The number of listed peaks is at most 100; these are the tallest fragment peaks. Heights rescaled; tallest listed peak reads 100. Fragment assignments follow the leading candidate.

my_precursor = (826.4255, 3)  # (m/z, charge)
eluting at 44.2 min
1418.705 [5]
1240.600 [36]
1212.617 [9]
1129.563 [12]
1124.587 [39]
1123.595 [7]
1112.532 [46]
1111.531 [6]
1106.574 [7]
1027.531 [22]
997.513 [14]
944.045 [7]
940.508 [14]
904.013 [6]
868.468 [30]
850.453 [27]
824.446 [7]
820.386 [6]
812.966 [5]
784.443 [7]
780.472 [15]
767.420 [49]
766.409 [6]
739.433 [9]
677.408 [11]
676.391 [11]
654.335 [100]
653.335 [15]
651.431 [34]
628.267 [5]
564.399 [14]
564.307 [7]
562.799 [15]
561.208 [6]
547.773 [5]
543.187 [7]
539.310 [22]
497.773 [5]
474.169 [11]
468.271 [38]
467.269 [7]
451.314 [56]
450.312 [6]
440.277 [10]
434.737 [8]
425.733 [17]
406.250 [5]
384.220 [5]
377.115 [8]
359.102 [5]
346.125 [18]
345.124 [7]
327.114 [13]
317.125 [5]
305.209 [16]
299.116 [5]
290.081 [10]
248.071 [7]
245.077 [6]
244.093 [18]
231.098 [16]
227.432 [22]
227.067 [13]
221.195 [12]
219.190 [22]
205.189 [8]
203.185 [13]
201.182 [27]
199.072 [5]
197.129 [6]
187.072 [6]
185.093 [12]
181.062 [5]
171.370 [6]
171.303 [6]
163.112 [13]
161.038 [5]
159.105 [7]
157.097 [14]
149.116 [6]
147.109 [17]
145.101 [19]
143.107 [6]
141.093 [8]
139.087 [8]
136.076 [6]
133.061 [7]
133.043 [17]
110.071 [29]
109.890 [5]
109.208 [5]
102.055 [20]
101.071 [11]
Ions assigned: 451.314 = y1 +K(+304.21), 564.399 = y2 +L, 651.431 = y3 +S, 780.472 = y4 +E, 940.508 = y5 +C(+57.02), 1027.531 = y6 +S, 1124.587 = y7 +P, 562.799 = y7²⁺, 468.271 = b1 +(+304.21)-Y, 539.310 = b2 +A, 654.335 = b3 +D, 767.420 = b4 +L, 868.468 = b5 +T, 997.513 = b6 +E, 1112.532 = b7 +D, 1240.600 = b8 +Q, 1106.574 = y7-H2O, 850.453 = b5-H2O, 440.277 = a1, 157.097 = int(PS-CO), 185.093 = int(PS), 187.072 = int(AD), 227.067 = int(ED-H2O), 231.098 = int(TE), 244.093 = int(DQ), 245.077 = int(ED), 248.071 = int(SC(+57.02)), 290.081 = int(C(+57.02)E), 346.125 = int(TED), 101.071 = Q immonium, 102.055 = E immonium, 133.043 = C(cam) immonium, 136.076 = Y immonium, 305.209 = tag ion
Match: (+304.21)-YADLTEDQLPSC(+57.02)ESLK(+304.21) 99%
Elemental formula: C93[13C]14H173N25[15N]2O37S
Mass error: -2.8 ppm
Share of listed intensity explained: 59%
Cleavages seen: 15 of 15
Order not fixed by the main ion series: none

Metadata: This sample is of Capra hircus origin. Experimental condition: strain: Anhui white goat; material: ovary; itraq mix: prepubertal and pubertal ovaries. Enzymatic digestion was performed using trypsin. The instrument used was Q Exactive HF.